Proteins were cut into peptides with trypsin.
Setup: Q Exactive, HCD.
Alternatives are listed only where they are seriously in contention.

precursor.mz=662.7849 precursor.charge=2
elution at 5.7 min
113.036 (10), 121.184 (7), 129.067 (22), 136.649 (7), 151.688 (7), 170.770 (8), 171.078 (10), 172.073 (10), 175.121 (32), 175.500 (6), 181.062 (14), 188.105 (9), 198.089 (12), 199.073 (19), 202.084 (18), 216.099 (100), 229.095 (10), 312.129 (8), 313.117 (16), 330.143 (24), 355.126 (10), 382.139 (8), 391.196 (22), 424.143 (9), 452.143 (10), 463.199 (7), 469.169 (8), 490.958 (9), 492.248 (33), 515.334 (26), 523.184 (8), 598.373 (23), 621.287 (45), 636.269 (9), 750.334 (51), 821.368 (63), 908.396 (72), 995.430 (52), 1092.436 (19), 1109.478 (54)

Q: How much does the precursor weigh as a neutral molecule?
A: The m/z less the proton mass (1.00728), all multiplied by 2, is 1323.555 Da.

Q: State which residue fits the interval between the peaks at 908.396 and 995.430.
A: That is a gap of 87.034, so it matches serine (S) (residue mass 87.032).

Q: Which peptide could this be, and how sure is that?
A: TNNSSAEETSER [99%]

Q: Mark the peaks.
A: 216.099 (b2), 908.396 (y8), 821.368 (y7), 1109.478 (y10), 995.430 (y9), 750.334 (y6), 621.287 (y5), 492.248 (y4), 175.121 (y1), 330.143 (b3), 391.196 (y3), 199.073 (b2-NH3), 202.084 (int. NS), 313.117 (b3-NH3), 198.089 (b2-H2O), 229.095 (int. NN), 188.105 (a2), 312.129 (b3-H2O)